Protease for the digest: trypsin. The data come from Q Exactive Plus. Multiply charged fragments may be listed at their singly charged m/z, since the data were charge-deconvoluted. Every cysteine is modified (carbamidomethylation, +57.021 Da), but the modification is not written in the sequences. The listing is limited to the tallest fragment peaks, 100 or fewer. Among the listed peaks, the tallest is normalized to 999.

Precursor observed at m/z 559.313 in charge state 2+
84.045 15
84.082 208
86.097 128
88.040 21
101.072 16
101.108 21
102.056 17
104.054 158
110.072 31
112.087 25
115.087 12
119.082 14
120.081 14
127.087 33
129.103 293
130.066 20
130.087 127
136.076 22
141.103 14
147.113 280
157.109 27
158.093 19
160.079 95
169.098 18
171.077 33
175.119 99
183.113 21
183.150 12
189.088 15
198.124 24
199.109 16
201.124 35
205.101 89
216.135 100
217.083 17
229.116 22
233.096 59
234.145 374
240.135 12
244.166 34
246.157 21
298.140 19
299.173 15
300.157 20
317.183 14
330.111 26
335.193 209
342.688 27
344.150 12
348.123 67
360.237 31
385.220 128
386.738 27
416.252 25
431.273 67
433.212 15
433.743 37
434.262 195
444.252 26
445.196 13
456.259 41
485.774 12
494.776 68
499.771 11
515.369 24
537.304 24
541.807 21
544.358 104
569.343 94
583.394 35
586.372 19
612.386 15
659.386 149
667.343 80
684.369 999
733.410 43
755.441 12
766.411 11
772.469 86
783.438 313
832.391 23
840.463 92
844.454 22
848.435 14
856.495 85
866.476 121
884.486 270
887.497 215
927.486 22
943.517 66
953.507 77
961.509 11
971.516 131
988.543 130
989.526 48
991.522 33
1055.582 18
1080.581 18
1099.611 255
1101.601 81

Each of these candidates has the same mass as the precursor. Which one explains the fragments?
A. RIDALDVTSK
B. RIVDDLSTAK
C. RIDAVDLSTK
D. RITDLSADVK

Answer: A
Matched ions (b and y): 14 for A, 5 for B, 9 for C and 4 for D.

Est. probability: 99%
Labelled peaks:
684.369  b6
234.145  y2
783.438  b7
129.103  y1-H2O
147.113  y1
884.486  b8
335.193  y3
84.082  Imm-K-NH3
434.262  y4
971.516  b9
86.097  Imm-L/I
385.220  b3
130.087  y1-NH3
866.476  b8-H2O
216.135  y2-H2O
569.343  b5
856.495  a8
667.343  b6-NH3
953.507  b9-H2O
943.517  y9-H2O
733.410  y7
456.259  b4
433.743  b8-H2O 2+
201.124  internal-VT
171.077  internal-TS-H2O
342.688  b6 2+
112.087  Imm-R-NH3
416.252  y4-H2O
101.108  Imm-K
183.113  internal-VT-H2O
88.040  Imm-D
300.157  internal-IDA
189.088  internal-TS
317.183  y3-H2O
848.435  y8
755.441  a7
766.411  b7-NH3